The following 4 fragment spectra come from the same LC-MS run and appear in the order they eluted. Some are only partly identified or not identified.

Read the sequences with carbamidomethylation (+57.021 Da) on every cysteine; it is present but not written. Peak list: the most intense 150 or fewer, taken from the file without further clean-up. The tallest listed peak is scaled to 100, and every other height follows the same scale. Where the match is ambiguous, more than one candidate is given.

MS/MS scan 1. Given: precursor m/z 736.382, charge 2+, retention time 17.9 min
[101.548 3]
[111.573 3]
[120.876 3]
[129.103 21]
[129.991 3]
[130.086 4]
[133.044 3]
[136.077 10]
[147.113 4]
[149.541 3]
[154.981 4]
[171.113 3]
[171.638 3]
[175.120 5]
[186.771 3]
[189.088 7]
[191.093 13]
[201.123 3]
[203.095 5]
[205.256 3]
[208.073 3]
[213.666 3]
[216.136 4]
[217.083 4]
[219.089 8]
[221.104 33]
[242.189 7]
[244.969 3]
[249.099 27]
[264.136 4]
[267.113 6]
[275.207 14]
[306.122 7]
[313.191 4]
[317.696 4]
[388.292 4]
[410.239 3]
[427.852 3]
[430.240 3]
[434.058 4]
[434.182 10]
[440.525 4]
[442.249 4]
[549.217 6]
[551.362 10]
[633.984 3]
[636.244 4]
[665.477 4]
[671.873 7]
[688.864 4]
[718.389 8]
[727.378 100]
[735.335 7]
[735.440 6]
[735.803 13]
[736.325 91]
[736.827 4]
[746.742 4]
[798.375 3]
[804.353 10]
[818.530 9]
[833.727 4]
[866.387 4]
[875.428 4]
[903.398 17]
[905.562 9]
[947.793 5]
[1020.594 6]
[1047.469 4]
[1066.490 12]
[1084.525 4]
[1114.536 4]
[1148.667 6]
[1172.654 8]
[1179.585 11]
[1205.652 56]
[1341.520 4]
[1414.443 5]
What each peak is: 147.113 [y1]; 275.207 [y2]; 388.292 [y3]; 551.362 [y4]; 818.530 [y7]; 905.562 [y8]; 1020.594 [y9]; 1205.652 [y11]; 671.873 [y12++]; 267.113 [b2]; 129.103 [y1-H2O]; 130.086 [y1-NH3]; 249.099 [b2-H2O]; 306.122 [b3-H2O]; 434.182 [b4-H2O]; 549.217 [b5-H2O]; 636.244 [b6-H2O]; 903.398 [b9-H2O]; 727.378 [prec-H2O++]; 171.113 [int. AV]; 242.189 [int. LK]; 136.077 [Imm-Y]
Rank 1: [Acetyl]-SHGQDSPAVYLKK
Match confidence: almost certain, 99%
Not ruled out: none found
Modifications: acetylation on the N-terminus; Monoisotopic mass: 1470.7467 Da

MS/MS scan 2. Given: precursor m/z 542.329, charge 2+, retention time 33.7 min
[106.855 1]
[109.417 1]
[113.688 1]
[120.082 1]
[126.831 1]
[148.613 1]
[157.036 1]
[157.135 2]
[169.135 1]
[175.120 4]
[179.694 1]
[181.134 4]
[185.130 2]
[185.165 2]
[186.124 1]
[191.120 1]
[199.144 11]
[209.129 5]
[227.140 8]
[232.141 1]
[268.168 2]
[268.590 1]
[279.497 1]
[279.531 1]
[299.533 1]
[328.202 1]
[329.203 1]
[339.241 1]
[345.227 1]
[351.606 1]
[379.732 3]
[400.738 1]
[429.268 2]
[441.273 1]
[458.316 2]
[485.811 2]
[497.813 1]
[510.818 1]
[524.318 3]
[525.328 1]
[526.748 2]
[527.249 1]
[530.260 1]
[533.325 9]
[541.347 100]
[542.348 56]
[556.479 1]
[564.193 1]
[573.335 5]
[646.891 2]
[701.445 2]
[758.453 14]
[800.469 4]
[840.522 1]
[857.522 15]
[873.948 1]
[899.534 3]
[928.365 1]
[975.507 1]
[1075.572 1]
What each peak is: 175.120 [y1]; 232.141 [y2]; 345.227 [y3]; 458.316 [y4]; 573.335 [y5]; 701.445 [y6]; 758.453 [y7]; 379.732 [y7++]; 857.522 [y8]; 429.268 [y8++]; 485.811 [y9++]; 227.140 [b2]; 328.202 [y3-NH3]; 209.129 [b2-H2O]; 199.144 [a2]; 533.325 [prec-H2O++]; 186.124 [int. GK]
Rank 1: [Acetyl]-ALVGKDLLGR
Match confidence: almost certain, 99%
Not ruled out: none found
Modifications: acetylation on the N-terminus; Monoisotopic mass: 1082.6448 Da

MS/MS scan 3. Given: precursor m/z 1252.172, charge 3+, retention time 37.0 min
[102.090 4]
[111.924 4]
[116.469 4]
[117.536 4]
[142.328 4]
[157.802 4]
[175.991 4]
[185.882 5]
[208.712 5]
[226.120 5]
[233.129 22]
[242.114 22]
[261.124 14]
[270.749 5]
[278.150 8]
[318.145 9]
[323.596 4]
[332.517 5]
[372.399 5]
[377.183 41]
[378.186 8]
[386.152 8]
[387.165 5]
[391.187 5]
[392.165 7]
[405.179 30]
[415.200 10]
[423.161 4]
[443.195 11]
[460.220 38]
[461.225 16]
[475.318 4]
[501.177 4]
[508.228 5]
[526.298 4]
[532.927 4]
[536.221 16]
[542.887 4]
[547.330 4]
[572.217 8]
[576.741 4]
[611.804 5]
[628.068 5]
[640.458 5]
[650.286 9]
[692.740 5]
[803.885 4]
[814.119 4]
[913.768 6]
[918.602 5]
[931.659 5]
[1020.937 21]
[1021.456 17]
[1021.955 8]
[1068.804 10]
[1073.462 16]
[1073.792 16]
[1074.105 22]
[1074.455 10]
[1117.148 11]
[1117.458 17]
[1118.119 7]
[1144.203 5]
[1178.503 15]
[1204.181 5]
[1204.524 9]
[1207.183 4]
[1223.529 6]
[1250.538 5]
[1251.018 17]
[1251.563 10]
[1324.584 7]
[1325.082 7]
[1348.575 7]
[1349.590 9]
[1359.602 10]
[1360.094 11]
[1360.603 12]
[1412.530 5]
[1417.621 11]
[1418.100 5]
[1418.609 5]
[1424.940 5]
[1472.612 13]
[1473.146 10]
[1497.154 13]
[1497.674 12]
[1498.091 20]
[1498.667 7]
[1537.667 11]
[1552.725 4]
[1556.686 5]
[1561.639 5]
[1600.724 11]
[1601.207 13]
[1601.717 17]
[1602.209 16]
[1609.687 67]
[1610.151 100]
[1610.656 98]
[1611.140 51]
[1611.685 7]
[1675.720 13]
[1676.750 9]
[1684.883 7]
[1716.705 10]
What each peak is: 391.187 [y3]; 650.286 [y5]; 1348.575 [y11]; 1716.705 [y14]; 1020.937 [y17++]; 1178.503 [y19++]; 1250.538 [y21++]; 1359.602 [y23++]; 1561.639 [y26++]; 1610.151 [y27++]; 242.114 [b3]; 405.179 [b4]; 536.221 [b5]; 387.165 [b4-H2O]; 377.183 [a4]; 508.228 [a5]; 318.145 [int. GPY]; 392.165 [int. PYM]; 378.186 [a4 isotope]; 1349.590 [y11 isotope]; 1360.094 [y23++ isotope]; 1360.603 [y23++ 2nd isotope]; 1610.656 [y27++ isotope]
Rank 1: SGPYMPQ[Deamidated]CDAFGSWEPVQCHAGTGHCWCVDEK
Match confidence: more likely than not, 65%
Not ruled out: SGPYMPQCDAFGSWEPVQCHAGTGHCWCVDEK selected as M+1 - less likely, 20%

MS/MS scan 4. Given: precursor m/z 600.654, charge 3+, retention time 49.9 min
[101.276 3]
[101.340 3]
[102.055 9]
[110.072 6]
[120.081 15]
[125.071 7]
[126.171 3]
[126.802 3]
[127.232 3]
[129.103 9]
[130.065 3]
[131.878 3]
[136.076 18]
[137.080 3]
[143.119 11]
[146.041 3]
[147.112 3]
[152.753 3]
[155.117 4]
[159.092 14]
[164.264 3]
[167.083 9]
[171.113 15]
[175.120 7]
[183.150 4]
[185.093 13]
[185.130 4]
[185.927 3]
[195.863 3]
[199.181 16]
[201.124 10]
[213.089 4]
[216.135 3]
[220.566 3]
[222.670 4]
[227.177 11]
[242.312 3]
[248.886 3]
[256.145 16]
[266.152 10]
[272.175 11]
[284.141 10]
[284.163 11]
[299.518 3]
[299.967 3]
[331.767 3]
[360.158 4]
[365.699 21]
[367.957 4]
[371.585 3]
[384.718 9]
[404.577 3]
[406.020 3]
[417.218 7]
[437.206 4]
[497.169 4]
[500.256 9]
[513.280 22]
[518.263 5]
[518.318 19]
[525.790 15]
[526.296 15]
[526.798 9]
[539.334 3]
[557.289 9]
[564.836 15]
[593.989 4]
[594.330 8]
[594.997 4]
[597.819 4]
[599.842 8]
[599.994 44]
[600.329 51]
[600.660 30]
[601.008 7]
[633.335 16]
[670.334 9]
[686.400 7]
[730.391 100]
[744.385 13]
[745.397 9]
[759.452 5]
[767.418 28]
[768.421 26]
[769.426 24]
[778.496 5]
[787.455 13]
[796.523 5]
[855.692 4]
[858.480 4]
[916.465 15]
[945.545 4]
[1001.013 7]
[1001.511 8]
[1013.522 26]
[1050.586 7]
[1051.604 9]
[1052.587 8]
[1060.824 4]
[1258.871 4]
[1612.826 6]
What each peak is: 175.120 [y1]; 272.175 [y2]; 518.318 [y4]; 633.335 [y5]; 730.391 [y6]; 365.699 [y6++]; 916.465 [y7]; 1013.522 [y8]; 171.113 [b1]; 686.400 [b6]; 1612.826 [y14-NH3]; 143.119 [a1]; 600.660 [prec+++]; 360.158 [int. PDF]; 518.263 [int. PTFAT]; 120.081 [Imm-F]; 159.092 [Imm-W]
Rank 1: [Acetyl]-KVPTFATPWPDFVPR
Match confidence: almost certain, 98%
Not ruled out: none found
Modifications: acetylation on the N-terminus; Monoisotopic mass: 1798.9406 Da

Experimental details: The sample is from Homo sapiens. Digested with trypsin. Precursor fragmentation: HCD.